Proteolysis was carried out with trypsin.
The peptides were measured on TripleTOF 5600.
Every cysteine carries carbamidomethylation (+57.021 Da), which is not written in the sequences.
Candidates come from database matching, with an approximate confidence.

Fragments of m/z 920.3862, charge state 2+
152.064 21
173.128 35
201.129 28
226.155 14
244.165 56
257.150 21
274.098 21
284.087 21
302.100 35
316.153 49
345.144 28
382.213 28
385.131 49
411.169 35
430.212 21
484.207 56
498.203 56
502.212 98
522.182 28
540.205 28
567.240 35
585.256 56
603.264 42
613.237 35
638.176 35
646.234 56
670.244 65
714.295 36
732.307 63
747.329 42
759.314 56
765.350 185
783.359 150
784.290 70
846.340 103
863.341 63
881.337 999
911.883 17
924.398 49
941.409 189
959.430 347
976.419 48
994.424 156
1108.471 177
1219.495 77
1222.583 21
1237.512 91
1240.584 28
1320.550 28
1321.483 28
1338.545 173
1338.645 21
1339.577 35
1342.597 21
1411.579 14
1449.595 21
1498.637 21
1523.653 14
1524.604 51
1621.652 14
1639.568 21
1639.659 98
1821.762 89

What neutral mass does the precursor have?
1838.758 Da, calculated as (m/z − 1.00728) × 2.

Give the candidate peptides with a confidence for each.
TVDGETENLPNGDSS(+79.97)PK (95%)

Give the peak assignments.
173.13 a2
226.16 y2-H2O
244.17 y2
284.09 int DGE-H2O
302.10 int DGE
316.15 b3
345.14 int TEN
411.17 y3
484.21 b5-H2O
498.20 y4
502.21 b5
585.26 b6-H2O
603.26 b6
670.24 y6
714.30 b7-H2O
732.31 b7
783.36 y8-H3PO4
784.29 y7
846.34 b8
863.34 y8-H2O
881.34 y8
911.88 prec-NH3^2
941.41 b9-H2O
959.43 b9
976.42 y9-H2O
994.42 y9
1108.47 y10
1219.50 y11-H2O
1237.51 y11
1240.58 y12-H3PO4
1320.55 y12-H2O
1338.55 y12
1342.60 b13
1411.58 b14-H2O
1449.60 y13-H2O
1498.64 b15-H3PO4
1524.60 y14
1621.65 y15-H2O
1639.66 y15

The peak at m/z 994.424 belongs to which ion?
Peak at m/z 994.424, assigned y9: the last 9 residues (LPNGDSSPK), charge 1+.